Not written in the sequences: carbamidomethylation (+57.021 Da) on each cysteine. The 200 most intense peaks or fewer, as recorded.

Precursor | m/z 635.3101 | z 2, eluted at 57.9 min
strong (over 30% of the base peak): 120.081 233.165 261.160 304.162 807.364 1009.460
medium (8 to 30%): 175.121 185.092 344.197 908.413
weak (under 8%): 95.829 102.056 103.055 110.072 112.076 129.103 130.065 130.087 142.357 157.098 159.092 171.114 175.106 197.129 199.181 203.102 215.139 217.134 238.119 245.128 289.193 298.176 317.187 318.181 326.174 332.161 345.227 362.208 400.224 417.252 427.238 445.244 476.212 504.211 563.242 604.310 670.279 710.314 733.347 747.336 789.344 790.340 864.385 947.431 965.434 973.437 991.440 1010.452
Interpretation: FITTPFSGDER
Posterior probability: 99%
PTMs: none
Elemental formula: C57H84N14O19
Share of listed intensity explained: 91%
Bonds covered: 8 of 10
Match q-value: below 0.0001
Identified fragments: y1 = 175.12, y2 = 304.16, y4 = 476.21, y5 = 563.24, y6 = 710.31, y7 = 807.36, y8 = 908.41, y9 = 1009.46, b2 = 261.16, b3 = 362.21, y7-NH3 = 790.34, y9-H2O = 991.44, b3-H2O = 344.20, b4-H2O = 445.24, a2 = 233.17, int TT-H2O = 185.09, int IT-H2O = 197.13, int TT = 203.10, int IT = 215.14, int PF-CO = 217.13, int PF = 245.13, int PFS = 332.16, int PFSGD = 504.21, immonium E = 102.06, immonium F = 120.08

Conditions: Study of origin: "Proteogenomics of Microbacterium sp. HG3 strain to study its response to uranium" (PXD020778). Origin (species): Microbacterium sp. Enzyme used for proteolysis: trypsin. Acquisition was done on Q Exactive HF.